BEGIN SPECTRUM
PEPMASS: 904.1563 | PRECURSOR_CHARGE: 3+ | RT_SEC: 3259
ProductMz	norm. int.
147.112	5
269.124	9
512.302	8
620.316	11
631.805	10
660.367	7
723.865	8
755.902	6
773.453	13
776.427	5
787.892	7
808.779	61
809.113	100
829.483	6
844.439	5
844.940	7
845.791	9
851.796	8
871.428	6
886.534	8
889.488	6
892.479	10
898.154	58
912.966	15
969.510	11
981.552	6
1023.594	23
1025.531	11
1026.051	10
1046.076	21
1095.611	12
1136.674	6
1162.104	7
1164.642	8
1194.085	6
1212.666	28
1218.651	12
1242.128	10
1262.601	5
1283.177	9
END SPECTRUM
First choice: GTQPHVEALEEALAQIHIINSALQK
Conf.: very high
Explained intensity: 84%; Bond coverage: 15 of 24; Precursor neutral mass: 2709.447 Da
Matched peaks:
y_1+	147.112
y_6+	660.367
y_7+	773.453
y_8+	886.534
y_9+	1023.594
y_9++	512.302
y_10+	1136.674
y_16++	889.488
y_18++	981.552
y_19++	1046.076
y_20++	1095.611
y_22++	1212.666
y_22+++	808.779
b_6+	620.316
b_12+	1262.601
b_12++	631.805
b_14++	723.865
b_15++	787.892
b_16++	844.439
b_17++	912.966
b_18++	969.510
b_19++	1026.051
b_22++	1162.104
b_23++	1218.651
b_3-H2O+	269.124
precursor-H2O+++	898.154
y_22+++ isotope	809.113
b_16++ isotope	844.940

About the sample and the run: Experimental condition: run type: standard. The experiment used HCD for fragmentation. Material: synthetic peptides.